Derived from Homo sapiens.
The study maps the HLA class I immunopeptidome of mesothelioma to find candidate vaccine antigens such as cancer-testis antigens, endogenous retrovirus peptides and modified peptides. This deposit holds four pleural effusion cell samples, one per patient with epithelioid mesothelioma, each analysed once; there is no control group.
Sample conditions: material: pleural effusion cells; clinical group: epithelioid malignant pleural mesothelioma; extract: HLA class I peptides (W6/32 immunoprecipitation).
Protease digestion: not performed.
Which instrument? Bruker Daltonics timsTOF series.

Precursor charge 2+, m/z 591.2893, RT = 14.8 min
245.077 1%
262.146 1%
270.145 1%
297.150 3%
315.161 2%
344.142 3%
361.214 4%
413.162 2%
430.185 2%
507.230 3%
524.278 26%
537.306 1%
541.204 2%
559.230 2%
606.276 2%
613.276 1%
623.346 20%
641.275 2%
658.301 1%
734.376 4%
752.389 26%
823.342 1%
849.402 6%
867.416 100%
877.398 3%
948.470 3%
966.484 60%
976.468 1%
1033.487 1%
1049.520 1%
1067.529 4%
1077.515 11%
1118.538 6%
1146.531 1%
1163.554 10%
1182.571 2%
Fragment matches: y7+ at 867.42, y8+ at 966.48, y6+ at 752.39, y4+ at 524.28, y5+ at 623.35, y7-H2O+ at 849.40, y9+ at 1067.53, y6-H2O+ at 734.38, y3+ at 361.21, b3-H2O+ at 297.15, y8-H2O+ at 948.47, int. VDE at 344.14, b5+ at 559.23, b4+ at 430.19, b4-NH3+ at 413.16, b6-NH3+ at 641.28, b3+ at 315.16, y9-H2O+ at 1049.52, b6+ at 658.30, y2+ at 262.15, int. DE at 245.08
Best candidate: NTVDEVYVSR [99%]
Modified residues: none | Elemental formula: C50H80N14O19 | Precursor error: -7.1 ppm | Backbone bonds with an ion: 8 of 9 | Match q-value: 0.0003 | From protein: Signal transducer and activator of transcription 2 (STAT2, P52630) | Position in protein: 827-836